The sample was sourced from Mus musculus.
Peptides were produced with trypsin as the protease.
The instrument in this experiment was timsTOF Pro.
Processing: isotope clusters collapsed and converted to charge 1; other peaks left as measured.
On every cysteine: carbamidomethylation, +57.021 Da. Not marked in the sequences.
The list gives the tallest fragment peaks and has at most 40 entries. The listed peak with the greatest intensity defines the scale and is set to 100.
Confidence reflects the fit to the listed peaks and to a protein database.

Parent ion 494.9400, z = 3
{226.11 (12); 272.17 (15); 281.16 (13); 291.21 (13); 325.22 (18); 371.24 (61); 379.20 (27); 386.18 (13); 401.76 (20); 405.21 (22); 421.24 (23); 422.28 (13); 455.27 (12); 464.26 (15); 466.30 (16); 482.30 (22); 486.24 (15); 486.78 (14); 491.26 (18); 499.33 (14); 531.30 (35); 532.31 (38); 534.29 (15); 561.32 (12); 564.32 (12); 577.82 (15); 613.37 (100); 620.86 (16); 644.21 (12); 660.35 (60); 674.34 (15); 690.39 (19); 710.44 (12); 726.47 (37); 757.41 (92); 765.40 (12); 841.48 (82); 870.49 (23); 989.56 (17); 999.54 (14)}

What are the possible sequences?
NQLKELPEKMPR
Confidence: 99%

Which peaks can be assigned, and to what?
y2 272.17, y6++ 379.20, y3-NH3 386.18, internal PEKM 486.24, y8-H2O++ 491.26, y4 531.30, y9++ 564.32, y10++ 620.86, y5 660.35, y6 757.41, y7 870.49, y8 999.54

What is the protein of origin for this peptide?
Decorin (Dcn, P28654), residues 134 to 145.

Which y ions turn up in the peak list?
y2, y4, y5, y6, y7, y8, y9 and y10.

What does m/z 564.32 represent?
m/z 564.32: y9++, the last 9 residues (KELPEKMPR), charge 2+.

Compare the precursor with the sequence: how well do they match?
The calculated m/z equals 494.9414; accordingly, the error equals -2.9 ppm.